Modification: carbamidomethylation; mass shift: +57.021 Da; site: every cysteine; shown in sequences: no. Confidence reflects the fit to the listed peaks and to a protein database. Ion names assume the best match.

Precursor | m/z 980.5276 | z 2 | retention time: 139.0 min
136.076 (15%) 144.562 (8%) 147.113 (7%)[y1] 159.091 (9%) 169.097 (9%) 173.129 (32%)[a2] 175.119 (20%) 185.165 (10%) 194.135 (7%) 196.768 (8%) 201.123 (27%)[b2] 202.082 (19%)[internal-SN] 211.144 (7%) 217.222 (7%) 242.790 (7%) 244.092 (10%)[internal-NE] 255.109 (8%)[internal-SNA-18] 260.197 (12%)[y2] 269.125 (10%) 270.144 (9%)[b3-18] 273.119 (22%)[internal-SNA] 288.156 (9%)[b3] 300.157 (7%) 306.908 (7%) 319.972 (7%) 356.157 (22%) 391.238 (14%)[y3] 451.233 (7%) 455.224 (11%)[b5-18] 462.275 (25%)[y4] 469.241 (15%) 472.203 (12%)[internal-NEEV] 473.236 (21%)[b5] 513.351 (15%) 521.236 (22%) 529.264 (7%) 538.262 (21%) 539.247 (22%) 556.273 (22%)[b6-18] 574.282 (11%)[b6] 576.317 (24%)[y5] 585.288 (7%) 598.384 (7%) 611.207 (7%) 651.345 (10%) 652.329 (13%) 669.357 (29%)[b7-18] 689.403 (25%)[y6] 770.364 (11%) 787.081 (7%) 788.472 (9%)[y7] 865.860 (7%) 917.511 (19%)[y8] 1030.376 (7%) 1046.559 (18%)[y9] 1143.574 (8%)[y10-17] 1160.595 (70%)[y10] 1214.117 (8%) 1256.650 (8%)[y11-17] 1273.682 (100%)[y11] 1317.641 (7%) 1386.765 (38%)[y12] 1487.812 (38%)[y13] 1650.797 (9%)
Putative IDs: {"SLSNATIINEEVLNAMLK": "99%"}
Modifications: none
Formula: C84H146N22O29S
Calculated mass: 1959.0347 Da
Precursor mass error: +3.0 ppm
Explained intensity: 64%
Bonds covered: 15 of 17
From protein: Signal recognition particle 54 kDa protein (srp54, A0A8C4NPV1)
Residues: 16-33
Species: Dicentrarchus labrax
Precursor neutral mass: 1959.041 Da
Residues the ladder does not order: S1-L2, N4-A5

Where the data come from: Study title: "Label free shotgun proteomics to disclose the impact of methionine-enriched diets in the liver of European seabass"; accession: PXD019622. The analysed material came from Dicentrarchus labrax. Sample conditions: material: liver; time: 85 days of feeding. The proteins were cleaved with trypsin. Source instrument: Q Exactive.